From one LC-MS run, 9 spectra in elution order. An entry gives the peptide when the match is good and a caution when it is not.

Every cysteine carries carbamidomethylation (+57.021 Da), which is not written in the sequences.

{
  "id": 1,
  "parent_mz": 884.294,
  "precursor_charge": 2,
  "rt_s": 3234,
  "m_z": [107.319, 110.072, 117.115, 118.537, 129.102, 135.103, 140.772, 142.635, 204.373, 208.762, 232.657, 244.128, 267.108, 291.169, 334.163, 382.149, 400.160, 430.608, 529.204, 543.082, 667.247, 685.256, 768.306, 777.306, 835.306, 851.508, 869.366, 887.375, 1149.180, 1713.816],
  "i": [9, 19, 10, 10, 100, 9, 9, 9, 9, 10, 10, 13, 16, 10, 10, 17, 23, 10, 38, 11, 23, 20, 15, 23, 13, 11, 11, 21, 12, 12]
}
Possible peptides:
- FDHESS[Phospho]PGT[Phospho]DEDKSG (fair)
- FDHESS[Phospho]PGTDEDKS[Phospho]G (speculative)
- FDHES[Phospho]SPGT[Phospho]DEDKSG (speculative)
The site of the modification is ambiguous.
Neutral mass: 1766.573 Da
Labelled peaks under the best match: 110.072 Imm-H; 291.169 y3; 382.149 b3-H2O; 400.160 b3; 529.204 b4; 685.256 b6-H3PO4; 835.306 parent-H3PO4²⁺; 887.375 y9-H3PO4

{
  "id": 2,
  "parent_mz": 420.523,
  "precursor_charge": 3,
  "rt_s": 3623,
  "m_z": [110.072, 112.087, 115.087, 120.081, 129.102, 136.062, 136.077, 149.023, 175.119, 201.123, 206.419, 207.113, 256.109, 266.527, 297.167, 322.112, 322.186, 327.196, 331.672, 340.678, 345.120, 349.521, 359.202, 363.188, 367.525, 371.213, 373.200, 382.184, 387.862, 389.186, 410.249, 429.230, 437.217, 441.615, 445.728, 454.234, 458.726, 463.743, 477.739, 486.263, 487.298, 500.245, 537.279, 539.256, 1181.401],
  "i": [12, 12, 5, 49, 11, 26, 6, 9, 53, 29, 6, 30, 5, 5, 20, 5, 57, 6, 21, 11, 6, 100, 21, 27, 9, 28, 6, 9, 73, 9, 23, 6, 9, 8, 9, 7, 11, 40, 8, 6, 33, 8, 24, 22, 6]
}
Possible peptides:
- DLRDS[Phospho]RDFR (firm)
Modified residues: phosphorylation on S5
Theoretical neutral mass: 1258.5456 Da
Neutral mass: 1258.547 Da
Labelled peaks: 112.087 Imm-R-NH3; 120.081 Imm-F; 175.119 y1; 201.123 a2; 297.167 y4²⁺; 322.186 y2; 331.672 y5-H3PO4²⁺; 363.188 b6-H3PO4²⁺; 387.862 parent-H3PO4³⁺; 389.186 y6-H3PO4²⁺; 437.217 y3; 500.245 b4

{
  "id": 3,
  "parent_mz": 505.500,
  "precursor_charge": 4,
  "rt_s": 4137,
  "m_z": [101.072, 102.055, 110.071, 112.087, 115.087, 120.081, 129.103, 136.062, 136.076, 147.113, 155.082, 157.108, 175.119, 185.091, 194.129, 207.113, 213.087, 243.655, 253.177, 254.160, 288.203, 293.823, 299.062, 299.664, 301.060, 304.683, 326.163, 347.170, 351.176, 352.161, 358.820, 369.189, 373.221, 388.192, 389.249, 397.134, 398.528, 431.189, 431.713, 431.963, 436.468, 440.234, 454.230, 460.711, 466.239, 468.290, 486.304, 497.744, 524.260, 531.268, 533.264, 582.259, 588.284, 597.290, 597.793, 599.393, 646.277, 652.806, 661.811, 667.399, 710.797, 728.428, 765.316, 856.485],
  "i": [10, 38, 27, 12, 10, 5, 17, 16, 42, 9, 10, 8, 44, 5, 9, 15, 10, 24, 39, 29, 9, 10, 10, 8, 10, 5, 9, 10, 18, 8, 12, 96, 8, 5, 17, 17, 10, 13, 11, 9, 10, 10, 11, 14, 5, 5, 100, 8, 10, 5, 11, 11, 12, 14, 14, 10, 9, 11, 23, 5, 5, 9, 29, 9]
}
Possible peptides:
- RKNSTGS[Phospho]GHSAQELPTIR (tentative)
- RKNS[Phospho]TGSGHSAQELPTIR (speculative)
- RKNST[Phospho]GSGHSAQELPTIR (speculative)
- RKNSTGSGHS[Phospho]AQELPTIR (speculative)
The site of the modification is ambiguous.
Neutral mass: 2017.971 Da
Labelled peaks under the best match: 101.072 Imm-Q; 102.055 Imm-E; 110.071 Imm-H; 112.087 Imm-R-NH3; 157.108 y1-H2O; 175.119 y1; 243.655 y4²⁺; 288.203 y2; 389.249 y3; 431.189 b12³⁺; 454.230 b9-H3PO4²⁺; 468.290 y4-H2O; 486.304 y4; 497.744 b10-H3PO4²⁺; 533.264 b11-H3PO4²⁺; 582.259 b11²⁺; 597.290 b12-H3PO4²⁺; 597.793 b12-H3PO4²⁺ iso1; 599.393 y5; 646.277 b12²⁺; 661.811 b13-H3PO4²⁺; 710.797 b13²⁺; 728.428 y6; 856.485 y7

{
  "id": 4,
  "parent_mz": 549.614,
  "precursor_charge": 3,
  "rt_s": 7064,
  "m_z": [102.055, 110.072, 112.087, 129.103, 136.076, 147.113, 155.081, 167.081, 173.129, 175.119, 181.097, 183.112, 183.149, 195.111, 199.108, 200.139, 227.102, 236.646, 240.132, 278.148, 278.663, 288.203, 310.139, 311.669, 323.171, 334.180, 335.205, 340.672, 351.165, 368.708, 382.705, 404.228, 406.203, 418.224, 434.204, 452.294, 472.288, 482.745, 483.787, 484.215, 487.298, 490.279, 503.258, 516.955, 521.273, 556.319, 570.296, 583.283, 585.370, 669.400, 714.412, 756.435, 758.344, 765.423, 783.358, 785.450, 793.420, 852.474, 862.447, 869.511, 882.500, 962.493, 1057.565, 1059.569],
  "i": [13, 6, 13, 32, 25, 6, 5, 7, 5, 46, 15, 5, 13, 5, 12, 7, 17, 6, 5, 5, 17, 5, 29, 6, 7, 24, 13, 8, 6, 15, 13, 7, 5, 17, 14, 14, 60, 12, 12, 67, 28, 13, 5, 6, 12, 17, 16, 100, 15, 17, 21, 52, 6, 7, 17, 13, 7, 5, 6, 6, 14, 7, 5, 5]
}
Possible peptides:
- KRSES[Phospho]PPAELPSLR (good)
- KRS[Phospho]ESPPAELPSLR (speculative)
The site of the modification is ambiguous.
Modified residues: phosphorylation on S5
Theoretical neutral mass: 1645.8189 Da
Neutral mass: 1645.820 Da
Labelled peaks under the best match: 102.055 Imm-E; 112.087 Imm-R-NH3; 175.119 y1; 236.646 y4²⁺; 288.203 y2; 334.180 b6-H3PO4²⁺; 382.705 b7-H3PO4²⁺; 418.224 b8-H3PO4²⁺; 472.288 y4; 482.745 b9-H3PO4²⁺; 490.279 y9²⁺; 516.955 parent-H3PO4³⁺; 570.296 b5-H3PO4; 585.370 y5; 714.412 y6; 785.450 y7; 882.500 y8

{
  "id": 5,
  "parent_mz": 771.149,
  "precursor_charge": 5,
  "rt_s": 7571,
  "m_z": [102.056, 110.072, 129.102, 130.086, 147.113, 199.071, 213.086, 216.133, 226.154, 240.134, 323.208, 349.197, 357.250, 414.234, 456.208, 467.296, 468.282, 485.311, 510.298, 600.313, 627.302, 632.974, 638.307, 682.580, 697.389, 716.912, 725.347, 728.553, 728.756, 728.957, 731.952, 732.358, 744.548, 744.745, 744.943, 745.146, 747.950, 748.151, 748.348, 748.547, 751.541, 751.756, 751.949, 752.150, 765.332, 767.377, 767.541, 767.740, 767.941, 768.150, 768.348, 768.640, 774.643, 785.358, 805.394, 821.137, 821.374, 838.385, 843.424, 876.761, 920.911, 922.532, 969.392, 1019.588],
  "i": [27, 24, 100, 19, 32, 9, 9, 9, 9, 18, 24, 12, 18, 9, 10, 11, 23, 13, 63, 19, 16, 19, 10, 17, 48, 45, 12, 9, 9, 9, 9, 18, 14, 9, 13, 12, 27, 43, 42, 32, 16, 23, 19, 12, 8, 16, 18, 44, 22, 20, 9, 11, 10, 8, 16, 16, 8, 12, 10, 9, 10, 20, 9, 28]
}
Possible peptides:
- ESEKS[Phospho]LENETLNKEEDCHS[Phospho]PTSKPPKPDQPLK (speculative)
- ES[Phospho]EKSLENETLNKEEDCHS[Phospho]PTSKPPKPDQPLK (speculative)
- ESEKS[Phospho]LENET[Phospho]LNKEEDCHSPTSKPPKPDQPLK (speculative)
- ES[Phospho]EKSLENET[Phospho]LNKEEDCHSPTSKPPKPDQPLK (speculative)
The site of the modification is ambiguous.
Neutral mass: 3850.709 Da
Labelled peaks under the best match: 102.056 a1; 110.072 Imm-H; 129.102 y1-H2O; 130.086 y1-NH3; 147.113 y1; 199.071 b2-H2O; 213.086 int PD; 216.133 int SK; 226.154 int KP; 323.208 int KPP; 349.197 y6²⁺; 357.250 y3; 414.234 int PTSK; 456.208 b4-H2O; 467.296 y4-H2O; 468.282 y4-NH3; 485.311 y4; 510.298 y9²⁺; 632.974 y16³⁺; 697.389 y6; 716.912 y13²⁺; 767.541 parent-H2O⁵⁺; 767.740 parent-NH3⁵⁺; 767.941 parent-NH3⁵⁺ iso1; 922.532 y8; 1019.588 y9

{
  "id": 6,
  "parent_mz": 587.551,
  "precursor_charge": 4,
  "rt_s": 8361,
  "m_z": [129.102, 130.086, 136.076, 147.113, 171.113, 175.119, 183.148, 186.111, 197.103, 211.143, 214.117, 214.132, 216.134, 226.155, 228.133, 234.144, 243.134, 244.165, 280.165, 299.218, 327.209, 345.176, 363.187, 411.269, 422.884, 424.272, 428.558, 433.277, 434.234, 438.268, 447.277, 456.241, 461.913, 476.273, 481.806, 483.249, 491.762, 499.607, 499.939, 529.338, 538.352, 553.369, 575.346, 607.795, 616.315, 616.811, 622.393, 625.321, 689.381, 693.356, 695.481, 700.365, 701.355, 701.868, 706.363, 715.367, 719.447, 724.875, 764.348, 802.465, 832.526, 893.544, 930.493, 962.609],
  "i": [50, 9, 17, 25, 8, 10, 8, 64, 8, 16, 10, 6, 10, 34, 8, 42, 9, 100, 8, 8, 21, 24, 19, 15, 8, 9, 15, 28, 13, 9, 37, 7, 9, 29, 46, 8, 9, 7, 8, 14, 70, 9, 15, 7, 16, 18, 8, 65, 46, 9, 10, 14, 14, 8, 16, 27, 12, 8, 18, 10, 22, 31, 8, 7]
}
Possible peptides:
- GRLPNNSSRPST[Phospho]PTINVLESK (tentative)
- GRLPNNSSRPS[Phospho]TPTINVLESK (speculative)
- GRLPNNS[Phospho]SRPSTPTINVLESK (speculative)
- GRLPNNSS[Phospho]RPSTPTINVLESK (speculative)
The site of the modification is ambiguous.
Neutral mass: 2346.175 Da
Labelled peaks under the best match: 129.102 y1-H2O; 130.086 y1-NH3; 147.113 y1; 197.103 b2-NH3; 214.132 b2; 216.134 y2-H2O; 234.144 y2; 299.218 a3; 327.209 b3; 345.176 y3-H2O; 363.187 y3; 424.272 b4; 476.273 y4; 483.249 b9-NH3²⁺; 491.762 b9²⁺; 575.346 y5; 625.321 b12-H3PO4²⁺; 689.381 y6; 764.348 b14-H2O²⁺; 802.465 y7

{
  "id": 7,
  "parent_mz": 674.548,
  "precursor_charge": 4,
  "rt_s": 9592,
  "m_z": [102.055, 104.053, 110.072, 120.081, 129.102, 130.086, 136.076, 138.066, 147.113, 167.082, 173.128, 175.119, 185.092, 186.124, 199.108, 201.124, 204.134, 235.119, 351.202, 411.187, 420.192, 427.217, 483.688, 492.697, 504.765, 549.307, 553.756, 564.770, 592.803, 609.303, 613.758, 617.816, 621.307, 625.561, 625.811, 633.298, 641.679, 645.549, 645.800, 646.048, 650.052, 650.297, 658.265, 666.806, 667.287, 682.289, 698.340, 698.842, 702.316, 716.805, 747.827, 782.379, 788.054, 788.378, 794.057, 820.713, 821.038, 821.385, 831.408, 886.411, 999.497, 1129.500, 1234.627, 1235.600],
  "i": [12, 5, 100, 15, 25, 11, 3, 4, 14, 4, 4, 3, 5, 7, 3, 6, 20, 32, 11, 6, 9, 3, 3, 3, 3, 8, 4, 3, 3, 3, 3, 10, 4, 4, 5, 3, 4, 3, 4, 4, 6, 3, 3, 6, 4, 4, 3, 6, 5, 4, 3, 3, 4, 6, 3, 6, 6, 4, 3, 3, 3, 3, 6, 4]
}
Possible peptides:
- HPSYRS[Phospho]EPSLEPESFRS[Phospho]PTFGK (speculative)
- HPS[Phospho]YRSEPSLEPESFRS[Phospho]PTFGK (speculative)
- HPSYRS[Phospho]EPSLEPES[Phospho]FRSPTFGK (speculative)
- HPS[Phospho]YRSEPSLEPES[Phospho]FRSPTFGK (speculative)
The site of the modification is ambiguous.
Neutral mass: 2694.163 Da
Labelled peaks under the best match: 102.055 Imm-E; 110.072 Imm-H; 120.081 Imm-F; 129.102 y1-H2O; 130.086 y1-NH3; 136.076 Imm-Y; 147.113 y1; 167.082 int PS-H2O; 173.128 int SL-CO; 185.092 int PS; 186.124 y2-H2O; 199.108 int PT; 201.124 int SL; 204.134 y2; 235.119 b2; 351.202 y3; 420.192 b7-H3PO4²⁺; 427.217 int EPSL; 504.765 y9-H3PO4²⁺; 549.307 y5; 553.756 y9²⁺; 617.816 y11-H3PO4²⁺; 633.298 b11-H3PO4²⁺; 650.052 parent-H3PO4⁴⁺; 650.297 parent-H3PO4⁴⁺ iso1; 666.806 y11²⁺; 682.289 b11²⁺; 1234.627 y11-H3PO4

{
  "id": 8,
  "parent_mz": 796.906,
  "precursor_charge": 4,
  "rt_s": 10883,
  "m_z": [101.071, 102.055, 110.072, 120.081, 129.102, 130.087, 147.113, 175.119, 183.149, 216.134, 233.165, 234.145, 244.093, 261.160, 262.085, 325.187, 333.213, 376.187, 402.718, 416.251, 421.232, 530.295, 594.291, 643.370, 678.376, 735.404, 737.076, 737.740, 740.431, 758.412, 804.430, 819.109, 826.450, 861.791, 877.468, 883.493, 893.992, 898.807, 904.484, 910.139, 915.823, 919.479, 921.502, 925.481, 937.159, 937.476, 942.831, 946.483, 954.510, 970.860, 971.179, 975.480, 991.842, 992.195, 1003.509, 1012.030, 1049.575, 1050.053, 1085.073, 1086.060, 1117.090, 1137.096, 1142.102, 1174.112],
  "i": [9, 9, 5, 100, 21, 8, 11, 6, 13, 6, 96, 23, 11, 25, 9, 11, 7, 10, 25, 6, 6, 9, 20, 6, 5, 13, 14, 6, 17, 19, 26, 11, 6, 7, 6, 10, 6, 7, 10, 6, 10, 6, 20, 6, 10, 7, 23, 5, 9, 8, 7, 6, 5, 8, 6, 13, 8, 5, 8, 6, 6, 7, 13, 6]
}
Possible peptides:
- LFDQQLS[Phospho]PGLRPRPQVPGEANPINM[Oxidation]VSK (good)
Modified residues: phosphorylation on S7 and oxidation on M25
Theoretical neutral mass: 3183.5900 Da
Neutral mass: 3183.595 Da
Labelled peaks: 101.071 Imm-Q; 102.055 Imm-E; 120.081 Imm-F; 129.102 y1-H2O; 130.087 y1-NH3; 147.113 y1; 216.134 y2-H2O; 233.165 a2; 234.145 y2; 244.093 int DQ; 261.160 b2; 262.085 int NM[Oxidation]; 325.187 int PQV; 333.213 y3; 376.187 b3; 402.718 y7²⁺; 416.251 y4-CH4SO; 530.295 y5-CH4SO; 594.291 y5; 740.431 y7-CH4SO; 758.412 y21³⁺; 804.430 y7; 925.481 y17²⁺; 975.480 y26³⁺; 1085.073 b20-H3PO4²⁺; 1142.102 b21-H3PO4²⁺

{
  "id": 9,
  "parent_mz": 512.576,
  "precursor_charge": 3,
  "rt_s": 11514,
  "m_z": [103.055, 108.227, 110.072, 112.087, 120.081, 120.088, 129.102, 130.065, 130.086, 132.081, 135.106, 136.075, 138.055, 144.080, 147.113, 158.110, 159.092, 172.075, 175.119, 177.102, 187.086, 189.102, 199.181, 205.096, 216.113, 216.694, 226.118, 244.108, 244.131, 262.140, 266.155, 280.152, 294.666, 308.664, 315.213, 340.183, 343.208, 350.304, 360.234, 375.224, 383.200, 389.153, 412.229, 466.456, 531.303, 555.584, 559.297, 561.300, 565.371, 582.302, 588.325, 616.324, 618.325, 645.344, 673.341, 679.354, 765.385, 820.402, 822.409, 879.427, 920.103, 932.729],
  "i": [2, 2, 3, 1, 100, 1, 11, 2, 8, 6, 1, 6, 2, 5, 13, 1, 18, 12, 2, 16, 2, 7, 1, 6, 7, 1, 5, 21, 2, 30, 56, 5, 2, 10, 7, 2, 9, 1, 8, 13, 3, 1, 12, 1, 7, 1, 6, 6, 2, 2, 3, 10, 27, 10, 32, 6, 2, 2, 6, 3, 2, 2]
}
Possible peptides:
- RSVS[Phospho]FGGFGWIDK (good)
Modified residues: phosphorylation on S4
Theoretical neutral mass: 1534.6970 Da
Neutral mass: 1534.706 Da
Labelled peaks: 112.087 Imm-R-NH3; 120.081 Imm-F; 129.102 y1-H2O; 130.086 y1-NH3; 147.113 y1; 159.092 Imm-W; 177.102 int FG-CO; 205.096 int FG; 216.113 int GW-CO; 244.108 int GW; 244.131 y2-H2O; 262.140 y2; 280.152 b5-H3PO4²⁺; 308.664 b6-H3PO4²⁺; 315.213 a3; 343.208 b3; 375.224 y3; 383.200 y6²⁺; 412.229 b4-H3PO4; 559.297 b5-H3PO4; 561.300 y4; 616.324 b6-H3PO4; 618.325 y5; 673.341 b7-H3PO4; 765.385 y6; 820.402 b8-H3PO4; 822.409 y7; 879.427 y8

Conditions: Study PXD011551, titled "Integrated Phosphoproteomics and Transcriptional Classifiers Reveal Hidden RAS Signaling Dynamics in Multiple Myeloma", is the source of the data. The sample was obtained from Homo sapiens. The sample: health: multiple myeloma; strain: AMO-1; extract: phosphopeptide enrichment (Fe3+-IMAC). Digestion protease: trypsin. MS/MS on Q Exactive Plus, fragmentation by HCD.